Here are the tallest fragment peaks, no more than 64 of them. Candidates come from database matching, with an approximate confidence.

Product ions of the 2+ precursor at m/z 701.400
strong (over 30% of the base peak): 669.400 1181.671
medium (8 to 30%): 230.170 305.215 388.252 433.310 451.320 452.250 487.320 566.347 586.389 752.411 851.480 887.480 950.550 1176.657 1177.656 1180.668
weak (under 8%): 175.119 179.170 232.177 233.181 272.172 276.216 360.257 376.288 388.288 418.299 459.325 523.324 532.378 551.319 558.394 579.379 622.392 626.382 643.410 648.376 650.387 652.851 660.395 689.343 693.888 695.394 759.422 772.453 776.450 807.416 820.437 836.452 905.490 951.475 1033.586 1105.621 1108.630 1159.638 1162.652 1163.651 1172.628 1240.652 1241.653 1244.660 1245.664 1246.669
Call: (tmtpro)-M(ox)VVGEDK(tmtpro)
Est. probability: 0.99
Competing matches: none
PTMs: a TMTpro tag on the N-terminus, oxidation on M1 and a TMTpro tag on K7
Molecular formula: C48[13C]14H106N10[15N]4O19S
Monoisotopic mass: 1400.7830 Da
Backbone bonds with an ion: 6 of 6
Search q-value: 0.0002
Source protein: Phosphatidate cytidylyltransferase, mitochondrial (TAMM41, Q96BW9)
Protein positions: 192-198
Order not shown by the fragments: none
Ions assigned: 451.32 (y1), 566.35 (y2), 695.39 (y3), 752.41 (y4), 851.48 (y5), 950.55 (y6), 452.25 (b1), 551.32 (b2), 650.39 (b3), 836.45 (b5), 951.48 (b6), 433.31 (y1-H2O), 487.32 (b2-CH4SO), 586.39 (b3-CH4SO), 643.41 (b4-CH4SO), 772.45 (b5-CH4SO), 887.48 (b6-CH4SO), 523.32 (a2), 622.39 (a3), 669.40 (precursor-CH4SO++), 305.22 (tag ion)

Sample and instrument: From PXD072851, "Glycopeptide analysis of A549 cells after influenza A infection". Experimental condition: organism: Homo sapiens; influenza A virus; strain: A549; material: cells; fraction: F14. Proteins were cut into peptides with trypsin. Precursor fragmentation: HCD.